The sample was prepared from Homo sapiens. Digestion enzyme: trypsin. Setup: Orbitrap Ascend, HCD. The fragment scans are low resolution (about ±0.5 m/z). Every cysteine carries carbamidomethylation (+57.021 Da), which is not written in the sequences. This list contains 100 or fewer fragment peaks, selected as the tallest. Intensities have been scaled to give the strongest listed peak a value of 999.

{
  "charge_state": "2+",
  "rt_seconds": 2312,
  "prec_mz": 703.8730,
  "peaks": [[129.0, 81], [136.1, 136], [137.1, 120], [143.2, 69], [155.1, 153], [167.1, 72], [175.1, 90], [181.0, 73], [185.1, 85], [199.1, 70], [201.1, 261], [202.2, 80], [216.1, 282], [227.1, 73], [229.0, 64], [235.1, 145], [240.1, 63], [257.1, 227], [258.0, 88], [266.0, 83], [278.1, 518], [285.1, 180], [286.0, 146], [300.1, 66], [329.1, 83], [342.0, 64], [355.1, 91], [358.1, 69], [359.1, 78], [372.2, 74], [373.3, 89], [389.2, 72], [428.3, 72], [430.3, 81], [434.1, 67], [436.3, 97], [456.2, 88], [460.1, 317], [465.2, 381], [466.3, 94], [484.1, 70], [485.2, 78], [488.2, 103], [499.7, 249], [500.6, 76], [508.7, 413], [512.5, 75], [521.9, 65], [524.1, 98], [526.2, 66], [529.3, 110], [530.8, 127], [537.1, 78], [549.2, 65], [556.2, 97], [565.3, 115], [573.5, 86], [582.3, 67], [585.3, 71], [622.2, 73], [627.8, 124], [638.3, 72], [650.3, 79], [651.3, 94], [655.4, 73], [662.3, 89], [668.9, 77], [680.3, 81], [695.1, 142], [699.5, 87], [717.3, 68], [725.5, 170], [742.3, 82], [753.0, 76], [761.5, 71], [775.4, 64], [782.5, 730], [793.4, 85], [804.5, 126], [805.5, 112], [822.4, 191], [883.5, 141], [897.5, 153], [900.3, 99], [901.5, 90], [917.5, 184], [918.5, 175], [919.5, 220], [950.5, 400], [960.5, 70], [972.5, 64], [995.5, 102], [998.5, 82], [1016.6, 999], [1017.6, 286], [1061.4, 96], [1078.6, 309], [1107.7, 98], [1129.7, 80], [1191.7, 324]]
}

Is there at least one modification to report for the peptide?
Yes; a heavy SILAC label on R13.

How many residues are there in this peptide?
Number of residues: 13.

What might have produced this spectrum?
1. YNIPHGPVVGSTR[Label:13C(6)15N(4)] (99%)

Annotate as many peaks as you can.
185.1 [y1+], 373.3 [y3+], 430.3 [y4+], 529.3 [y5+], 725.5 [y7+], 782.5 [y8+], 919.5 [y9+], 1016.6 [y10+], 508.7 [y10++], 1129.7 [y11+], 565.3 [y11++], 278.1 [b2+], 488.2 [b4+], 167.1 [y1-H2O+], 761.5 [b7-H2O+], 960.5 [b9-NH3+], 460.1 [y9++ or a4+], 695.1 [precursor-H2O++], 1017.6 [y10+ 13C]

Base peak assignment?
m/z 1016.6 is due to y10+, that is, the last 10 residues (PHGPVVGSTR), charge 1+.

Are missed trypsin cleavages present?
None were missed.

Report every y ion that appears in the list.
y1, y3, y4, y5, y7, y8, y9, y10 and y11.

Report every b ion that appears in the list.
b2 and b4.